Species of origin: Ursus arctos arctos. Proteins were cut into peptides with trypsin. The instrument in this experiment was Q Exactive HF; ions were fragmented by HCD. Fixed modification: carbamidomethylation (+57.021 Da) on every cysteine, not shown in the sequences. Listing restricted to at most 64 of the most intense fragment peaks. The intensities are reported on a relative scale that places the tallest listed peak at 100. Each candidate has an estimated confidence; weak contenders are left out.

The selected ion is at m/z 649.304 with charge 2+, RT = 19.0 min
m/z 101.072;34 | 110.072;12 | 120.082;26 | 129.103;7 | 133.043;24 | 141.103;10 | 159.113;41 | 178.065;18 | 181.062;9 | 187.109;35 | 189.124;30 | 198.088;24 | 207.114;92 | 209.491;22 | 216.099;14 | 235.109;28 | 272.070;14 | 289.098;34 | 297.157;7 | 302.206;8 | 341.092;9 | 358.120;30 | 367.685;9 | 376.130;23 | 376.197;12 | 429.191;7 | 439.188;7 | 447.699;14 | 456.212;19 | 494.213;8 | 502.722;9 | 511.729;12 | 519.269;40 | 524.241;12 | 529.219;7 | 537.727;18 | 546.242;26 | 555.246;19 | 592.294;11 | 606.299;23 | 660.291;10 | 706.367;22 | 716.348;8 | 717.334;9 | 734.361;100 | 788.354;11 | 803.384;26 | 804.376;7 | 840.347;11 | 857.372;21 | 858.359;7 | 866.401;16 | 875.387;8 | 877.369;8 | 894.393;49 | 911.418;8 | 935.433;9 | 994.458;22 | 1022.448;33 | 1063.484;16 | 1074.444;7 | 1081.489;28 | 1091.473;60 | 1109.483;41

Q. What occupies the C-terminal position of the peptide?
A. Alanine, written A.

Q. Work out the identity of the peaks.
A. 189.12 [y2], 935.43 [y8], 235.11 [b2], 519.27 [b4], 606.30 [b5], 734.36 [b6], 367.69 [b6(2+)], 894.39 [b7], 447.70 [b7(2+)], 1022.45 [b8], 511.73 [b8(2+)], 1109.48 [b9], 555.25 [b9(2+)], 546.24 [y5-H2O], 716.35 [b6-H2O], 717.33 [b6-NH3], 877.37 [b7-NH3], 439.19 [b7-NH3(2+)], 502.72 [b8-H2O(2+)], 1091.47 [b9-H2O], 207.11 [a2], 706.37 [a6], 866.40 [a7], 994.46 [a8], 1081.49 [a9], 159.11 [internal SV-CO], 187.11 [internal SV], 198.09 [internal SQ-H2O], 216.10 [internal SQ], 289.10 [internal QC], 358.12 [internal SQC-H2O], 376.13 [internal SQC], 101.07 [Q immonium], 120.08 [F immonium], 133.04 [C(cam) immonium]

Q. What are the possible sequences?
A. SFQRSQCQSVA
Match probability: 0.99

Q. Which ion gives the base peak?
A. The m/z 734.361 peak is b6, meaning the first 6 residues (SFQRSQ), charge 1+.

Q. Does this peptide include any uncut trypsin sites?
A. Cleavage did not occur after R4; the total is 1.

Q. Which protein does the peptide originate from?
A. Immunoglobulin kappa constant (IGKC, A0A452S7L6, Ursus americanus), residues 114 to 124 (not unique: other genes encoding it, 1).